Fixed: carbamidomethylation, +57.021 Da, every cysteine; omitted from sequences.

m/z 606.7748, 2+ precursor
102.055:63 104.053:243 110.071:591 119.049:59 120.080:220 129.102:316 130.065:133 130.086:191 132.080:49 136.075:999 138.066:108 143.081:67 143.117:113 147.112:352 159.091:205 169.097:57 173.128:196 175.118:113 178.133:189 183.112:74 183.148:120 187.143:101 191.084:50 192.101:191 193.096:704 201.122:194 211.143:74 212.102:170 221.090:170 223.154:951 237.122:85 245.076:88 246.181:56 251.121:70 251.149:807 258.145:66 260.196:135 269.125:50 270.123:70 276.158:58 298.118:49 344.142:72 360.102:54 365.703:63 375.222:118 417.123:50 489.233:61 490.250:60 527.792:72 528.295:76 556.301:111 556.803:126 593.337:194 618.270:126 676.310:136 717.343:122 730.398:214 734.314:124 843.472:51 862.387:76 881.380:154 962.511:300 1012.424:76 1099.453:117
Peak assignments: [(147.112, "y1"), (276.158, "y2"), (375.222, "y3"), (734.314, "y6"), (881.380, "y7"), (1012.424, "y8"), (1099.453, "y9"), (201.122, "b2"), (129.102, "y1-H2O"), (130.086, "y1-NH3"), (258.145, "y2-H2O"), (183.112, "b2-H2O"), (173.128, "a2"), (102.055, "imm(E)"), (104.053, "imm(M)"), (120.080, "imm(F)")]
Best match: ISMFDDEVEK
Confidence in the match: 0.99
Formula: C52H81N11O20S
Monoisotopic mass: 1211.5380 Da
Cleavages seen: 7 of 9
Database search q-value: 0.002
Observed mass: 1211.535 Da
Order not fixed by the main ion series: D5-E7

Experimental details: For digestion, trypsin was used. The instrument was Q Exactive, and the fragmentation method was HCD.